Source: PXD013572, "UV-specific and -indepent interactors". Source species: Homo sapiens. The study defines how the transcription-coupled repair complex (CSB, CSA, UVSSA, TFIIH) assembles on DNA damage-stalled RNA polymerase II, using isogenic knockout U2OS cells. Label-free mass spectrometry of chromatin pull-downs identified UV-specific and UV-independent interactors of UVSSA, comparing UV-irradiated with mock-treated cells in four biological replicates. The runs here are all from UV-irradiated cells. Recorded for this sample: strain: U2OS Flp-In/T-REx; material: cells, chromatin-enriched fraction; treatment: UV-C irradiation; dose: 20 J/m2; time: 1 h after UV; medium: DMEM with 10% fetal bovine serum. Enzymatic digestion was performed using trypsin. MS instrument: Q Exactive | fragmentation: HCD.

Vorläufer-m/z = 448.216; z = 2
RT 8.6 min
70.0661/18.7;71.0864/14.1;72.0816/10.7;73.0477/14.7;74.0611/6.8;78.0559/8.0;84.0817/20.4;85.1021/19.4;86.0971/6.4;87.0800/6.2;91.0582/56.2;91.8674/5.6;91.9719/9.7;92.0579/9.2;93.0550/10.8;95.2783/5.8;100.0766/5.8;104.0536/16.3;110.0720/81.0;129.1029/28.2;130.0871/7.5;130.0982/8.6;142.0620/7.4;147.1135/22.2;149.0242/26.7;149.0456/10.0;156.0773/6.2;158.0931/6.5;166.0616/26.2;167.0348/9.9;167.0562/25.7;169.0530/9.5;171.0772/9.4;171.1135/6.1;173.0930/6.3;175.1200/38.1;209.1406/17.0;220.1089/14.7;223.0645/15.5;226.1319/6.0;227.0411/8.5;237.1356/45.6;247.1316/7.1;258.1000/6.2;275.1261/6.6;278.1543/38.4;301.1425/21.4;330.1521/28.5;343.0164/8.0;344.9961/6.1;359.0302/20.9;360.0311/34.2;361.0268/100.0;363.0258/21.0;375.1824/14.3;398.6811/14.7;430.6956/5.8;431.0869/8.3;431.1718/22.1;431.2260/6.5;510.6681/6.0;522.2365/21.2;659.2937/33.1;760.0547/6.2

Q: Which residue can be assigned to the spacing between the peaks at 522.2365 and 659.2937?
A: The difference is 137.0572, which corresponds to histidine (H), residue mass 137.0589.

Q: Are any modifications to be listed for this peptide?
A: No, nothing to report.

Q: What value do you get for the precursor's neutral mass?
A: Neutral mass = 2 × (m/z − 1.00728) = 894.417 Da.

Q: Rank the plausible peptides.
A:
#1 VHHMSER, probability 95%

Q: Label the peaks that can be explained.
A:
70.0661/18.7 ?;71.0864/14.1 ?;72.0816/10.7 immonium V;73.0477/14.7 ?;74.0611/6.8 ?;78.0559/8.0 ?;84.0817/20.4 ?;85.1021/19.4 ?;86.0971/6.4 ?;87.0800/6.2 ?;91.0582/56.2 ?;91.8674/5.6 ?;91.9719/9.7 ?;92.0579/9.2 ?;93.0550/10.8 ?;95.2783/5.8 ?;100.0766/5.8 ?;104.0536/16.3 immonium M;110.0720/81.0 immonium H;129.1029/28.2 ?;130.0871/7.5 ?;130.0982/8.6 ?;142.0620/7.4 ?;147.1135/22.2 ?;149.0242/26.7 ?;149.0456/10.0 ?;156.0773/6.2 ?;158.0931/6.5 y1-NH3+;166.0616/26.2 ?;167.0348/9.9 ?;167.0562/25.7 ?;169.0530/9.5 ?;171.0772/9.4 ?;171.1135/6.1 ?;173.0930/6.3 ?;175.1200/38.1 y1+;209.1406/17.0 a2+;220.1089/14.7 ?;223.0645/15.5 ?;226.1319/6.0 ?;227.0411/8.5 ?;237.1356/45.6 b2+;247.1316/7.1 ?;258.1000/6.2 ?;275.1261/6.6 ?;278.1543/38.4 ?;301.1425/21.4 ?;330.1521/28.5 y5++;343.0164/8.0 ?;344.9961/6.1 ?;359.0302/20.9 ?;360.0311/34.2 ?;361.0268/100.0 ?;363.0258/21.0 ?;375.1824/14.3 ?;398.6811/14.7 y6++;430.6956/5.8 ?;431.0869/8.3 ?;431.1718/22.1 ?;431.2260/6.5 ?;510.6681/6.0 ?;522.2365/21.2 y4+;659.2937/33.1 y5+;760.0547/6.2 ?

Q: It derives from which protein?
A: BTB/POZ domain-containing protein KCTD6 (KCTD6, Q8NC69), residues 210 to 216.

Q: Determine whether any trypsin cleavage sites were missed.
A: No, none.